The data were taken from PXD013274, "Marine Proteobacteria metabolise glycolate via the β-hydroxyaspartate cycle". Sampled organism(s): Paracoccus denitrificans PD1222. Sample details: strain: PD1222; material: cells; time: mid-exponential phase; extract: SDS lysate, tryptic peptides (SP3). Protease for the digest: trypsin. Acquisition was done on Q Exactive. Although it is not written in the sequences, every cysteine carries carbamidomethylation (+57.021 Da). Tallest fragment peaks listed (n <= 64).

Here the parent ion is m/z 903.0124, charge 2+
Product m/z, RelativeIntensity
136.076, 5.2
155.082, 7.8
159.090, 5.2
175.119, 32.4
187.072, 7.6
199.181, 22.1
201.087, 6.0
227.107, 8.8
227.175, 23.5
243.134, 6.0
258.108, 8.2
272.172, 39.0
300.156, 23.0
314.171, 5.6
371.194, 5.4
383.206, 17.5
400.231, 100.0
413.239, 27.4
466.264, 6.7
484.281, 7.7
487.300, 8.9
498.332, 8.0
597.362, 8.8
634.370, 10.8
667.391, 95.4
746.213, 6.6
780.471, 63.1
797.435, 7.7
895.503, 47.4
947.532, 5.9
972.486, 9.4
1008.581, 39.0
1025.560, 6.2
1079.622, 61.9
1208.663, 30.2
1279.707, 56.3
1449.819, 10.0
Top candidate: LLEGLAEALDLPAVPQR, probability 99%
Chemical formula: C81H137N21O25
Calculated mass: 1804.0094 Da
Bonds covered: 12 of 16
Protein match: UvrABC system protein C (uvrC, A1B4F9)
Protein positions: 387-403
Observed mass: 1804.010 Da
Order not shown by the fragments: P12-V14, P15-Q16
Matched peaks:
400.231 → y3
667.391 → y6
780.471 → y7
1079.622 → y10
1279.707 → y12
895.503 → y8
1008.581 → y9
175.119 → y1
1208.663 → y11
413.239 → b4
227.175 → b2
300.156 → int LEG
199.181 → a2
383.206 → y3-NH3
1449.819 → y14
597.362 → b6
797.435 → b8
187.072 → int EG
1025.560 → b10
201.087 → int AE
243.134 → int LE
314.171 → int LAE
371.194 → int EGLA